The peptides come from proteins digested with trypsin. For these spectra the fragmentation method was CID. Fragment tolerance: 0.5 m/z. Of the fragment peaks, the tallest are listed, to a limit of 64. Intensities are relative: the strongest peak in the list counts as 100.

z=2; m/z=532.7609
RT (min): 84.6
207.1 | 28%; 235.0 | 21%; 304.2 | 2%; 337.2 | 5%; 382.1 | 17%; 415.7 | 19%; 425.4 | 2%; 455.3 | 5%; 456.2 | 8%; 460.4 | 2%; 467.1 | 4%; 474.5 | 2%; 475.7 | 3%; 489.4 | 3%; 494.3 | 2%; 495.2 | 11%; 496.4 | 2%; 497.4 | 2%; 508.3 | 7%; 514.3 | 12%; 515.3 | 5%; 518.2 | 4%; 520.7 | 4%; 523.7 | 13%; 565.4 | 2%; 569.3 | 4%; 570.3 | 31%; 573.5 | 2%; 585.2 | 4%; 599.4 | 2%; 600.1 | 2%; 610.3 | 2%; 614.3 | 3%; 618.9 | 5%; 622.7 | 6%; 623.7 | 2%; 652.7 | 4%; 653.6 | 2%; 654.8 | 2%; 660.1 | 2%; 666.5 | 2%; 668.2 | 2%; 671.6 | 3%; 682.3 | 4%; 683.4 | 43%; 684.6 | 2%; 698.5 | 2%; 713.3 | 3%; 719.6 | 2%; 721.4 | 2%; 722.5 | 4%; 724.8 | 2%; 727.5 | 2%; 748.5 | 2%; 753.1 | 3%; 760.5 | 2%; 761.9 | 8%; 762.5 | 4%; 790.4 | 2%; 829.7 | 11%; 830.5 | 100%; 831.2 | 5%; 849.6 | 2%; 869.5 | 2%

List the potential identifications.
1) SFFLDDNAK(+8.01) | 99%

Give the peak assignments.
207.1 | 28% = a2; 235.0 | 21% = b2; 304.2 | 2% = ?; 337.2 | 5% = ?; 382.1 | 17% = b3; 415.7 | 19% = y7^2+; 425.4 | 2% = ?; 455.3 | 5% = y4; 456.2 | 8% = ?; 460.4 | 2% = ?; 467.1 | 4% = ?; 474.5 | 2% = ?; 475.7 | 3% = ?; 489.4 | 3% = y8^2+; 494.3 | 2% = ?; 495.2 | 11% = b4; 496.4 | 2% = b4 13C; 497.4 | 2% = ?; 508.3 | 7% = ?; 514.3 | 12% = ?; 515.3 | 5% = ?; 518.2 | 4% = ?; 520.7 | 4% = ?; 523.7 | 13% = precursor-H2O^2+; 565.4 | 2% = ?; 569.3 | 4% = ?; 570.3 | 31% = y5; 573.5 | 2% = ?; 585.2 | 4% = ?; 599.4 | 2% = ?; 600.1 | 2% = ?; 610.3 | 2% = b5; 614.3 | 3% = ?; 618.9 | 5% = ?; 622.7 | 6% = ?; 623.7 | 2% = ?; 652.7 | 4% = ?; 653.6 | 2% = ?; 654.8 | 2% = ?; 660.1 | 2% = ?; 666.5 | 2% = ?; 668.2 | 2% = ?; 671.6 | 3% = ?; 682.3 | 4% = ?; 683.4 | 43% = y6; 684.6 | 2% = y6 13C; 698.5 | 2% = ?; 713.3 | 3% = ?; 719.6 | 2% = ?; 721.4 | 2% = ?; 722.5 | 4% = ?; 724.8 | 2% = ?; 727.5 | 2% = ?; 748.5 | 2% = ?; 753.1 | 3% = ?; 760.5 | 2% = ?; 761.9 | 8% = ?; 762.5 | 4% = ?; 790.4 | 2% = ?; 829.7 | 11% = ?; 830.5 | 100% = y7; 831.2 | 5% = ?; 849.6 | 2% = ?; 869.5 | 2% = ?

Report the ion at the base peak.
The ion observed at m/z 830.5 is y7. It represents the last 7 residues (FLDDNAK), charge 1+.

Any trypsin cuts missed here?
It has none.

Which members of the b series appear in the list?
b2, b3, b4 and b5.